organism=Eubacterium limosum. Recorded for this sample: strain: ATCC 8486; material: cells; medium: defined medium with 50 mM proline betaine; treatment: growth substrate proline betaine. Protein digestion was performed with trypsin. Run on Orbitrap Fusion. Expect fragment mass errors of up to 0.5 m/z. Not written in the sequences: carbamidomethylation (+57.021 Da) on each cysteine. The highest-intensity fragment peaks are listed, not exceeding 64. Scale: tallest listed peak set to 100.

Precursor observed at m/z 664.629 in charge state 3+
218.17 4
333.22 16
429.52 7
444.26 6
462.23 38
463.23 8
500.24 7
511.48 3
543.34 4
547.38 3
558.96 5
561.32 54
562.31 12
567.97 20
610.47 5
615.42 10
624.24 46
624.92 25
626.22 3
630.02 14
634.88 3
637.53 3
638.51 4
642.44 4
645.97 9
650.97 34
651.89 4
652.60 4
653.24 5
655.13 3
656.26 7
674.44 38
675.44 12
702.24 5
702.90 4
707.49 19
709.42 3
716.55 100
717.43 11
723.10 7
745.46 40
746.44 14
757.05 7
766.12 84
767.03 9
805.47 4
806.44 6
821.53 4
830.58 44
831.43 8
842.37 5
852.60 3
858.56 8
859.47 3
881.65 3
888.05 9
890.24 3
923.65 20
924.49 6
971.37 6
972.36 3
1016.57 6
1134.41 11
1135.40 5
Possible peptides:
- DHEDESEEYLALVEDAK, 99%
Modified residues: none
Formula: C84H126N20O36
Explained intensity: 77%
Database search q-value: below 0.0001
Protein: Foldase (B2M23_20315, A0AAC9W4V7)
Location: 60-76
Precursor neutral mass: 1990.865 Da
Peak identities: 218.17 is y2 +AK; 333.22 is y3 +D; 462.23 is y4 +E; 561.32 is y5 +V; 674.44 is y6 +L; 745.46 is y7 +A; 858.56 is y8 +L; 511.48 is y9++ +Y; 626.22 is b5; 842.37 is b7 +SE; 971.37 is b8 +E; 1134.41 is b9 +Y; 567.97 is b9++; 624.24 is b10++ +L; 716.55 is b12++ +AL; 766.12 is b13++ +V; 830.58 is b14++ +E; 888.05 is b15++ +D; 923.65 is b16++ +A; 444.26 is y4-H2O; 543.34 is y5-H2O; 615.42 is b10-H2O++; 650.97 is b11-H2O++; 707.49 is b12-H2O++; 463.23 is y4 isotope; 562.31 is y5 isotope; 675.44 is y6 isotope; 746.44 is y7 isotope; 859.47 is y8 isotope; 972.36 is b8 isotope; 1135.40 is b9 isotope